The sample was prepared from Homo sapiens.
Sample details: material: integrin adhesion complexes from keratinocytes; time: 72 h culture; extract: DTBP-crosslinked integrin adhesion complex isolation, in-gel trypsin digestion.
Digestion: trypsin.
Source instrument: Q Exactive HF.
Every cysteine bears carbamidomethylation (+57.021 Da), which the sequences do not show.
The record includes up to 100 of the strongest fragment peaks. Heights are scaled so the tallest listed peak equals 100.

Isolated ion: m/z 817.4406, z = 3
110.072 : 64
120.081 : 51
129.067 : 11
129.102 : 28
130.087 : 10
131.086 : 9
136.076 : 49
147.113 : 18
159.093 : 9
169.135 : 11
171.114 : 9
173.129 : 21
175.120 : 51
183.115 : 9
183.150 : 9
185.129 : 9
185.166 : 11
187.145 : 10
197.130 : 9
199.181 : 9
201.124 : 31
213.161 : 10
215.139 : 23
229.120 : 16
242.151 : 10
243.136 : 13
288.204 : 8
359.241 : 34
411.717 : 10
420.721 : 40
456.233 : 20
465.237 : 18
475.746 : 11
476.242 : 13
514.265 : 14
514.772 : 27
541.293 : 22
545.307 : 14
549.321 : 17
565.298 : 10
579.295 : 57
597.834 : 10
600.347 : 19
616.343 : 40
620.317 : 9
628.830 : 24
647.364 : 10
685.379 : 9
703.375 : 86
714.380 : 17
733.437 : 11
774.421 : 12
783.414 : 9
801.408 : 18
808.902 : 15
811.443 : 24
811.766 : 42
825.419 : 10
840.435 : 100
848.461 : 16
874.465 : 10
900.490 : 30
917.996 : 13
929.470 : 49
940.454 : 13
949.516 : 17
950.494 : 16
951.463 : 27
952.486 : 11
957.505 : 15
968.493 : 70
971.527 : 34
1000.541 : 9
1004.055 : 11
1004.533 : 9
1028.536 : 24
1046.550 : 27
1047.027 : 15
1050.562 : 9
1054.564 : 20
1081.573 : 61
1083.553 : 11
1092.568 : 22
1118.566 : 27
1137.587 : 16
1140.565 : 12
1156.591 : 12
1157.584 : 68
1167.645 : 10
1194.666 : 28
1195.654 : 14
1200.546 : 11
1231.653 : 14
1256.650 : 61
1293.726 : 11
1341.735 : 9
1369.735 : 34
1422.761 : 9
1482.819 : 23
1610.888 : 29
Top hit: ERVESLSQVEVILQHSAADIAR, 0.98
Modified residues: none
Formula: C104H176N32O36
Calculated mass: 2449.2925 Da
Error: +3.0 ppm
Bonds covered: 16 of 21
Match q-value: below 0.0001
Neutral mass: 2449.300 Da
Order not shown by the fragments: R2-E4, S5-L6, A18-D19, I20-A21
Ion assignments:
840.435  y8
703.375  y7
968.493  y9
1157.584  b10
110.072  imm(H)
1256.650  b11
1081.573  y10
579.295  b10^2
175.120  y1
929.470  b8
811.766  parent-NH3^3
616.343  y6
420.721  y8^2
1369.735  b12
359.241  y3
201.124  int. SL
1610.888  b14
1194.666  y11
514.772  b9^2
951.463  y9-NH3
1046.550  b19^2
811.443  parent-H2O^3
628.830  b11^2
1028.536  b9
1482.819  b13
541.293  y10^2
173.129  int. SL-CO
456.233  b8-H2O^2
801.408  b7
465.237  b8^2
714.380  b6
950.494  y9-H2O
229.120  y4-NH3^2
514.265  b4
545.307  y5
476.242  y9-NH3^2
917.996  b16^2
1140.565  b10-NH3
774.421  y21^3
475.746  y9-H2O^2
1293.726  y12
185.166  int. VI-CO
242.151  int. LQ
411.717  y8-H2O^2
874.465  b15^2
597.834  y11^2
213.161  int. VI
647.364  y12^2
1422.761  y13
783.414  b7-H2O
685.379  b12^2
1341.735  a12
1000.541  a9
620.317  b11-NH3^2
185.129  int. IA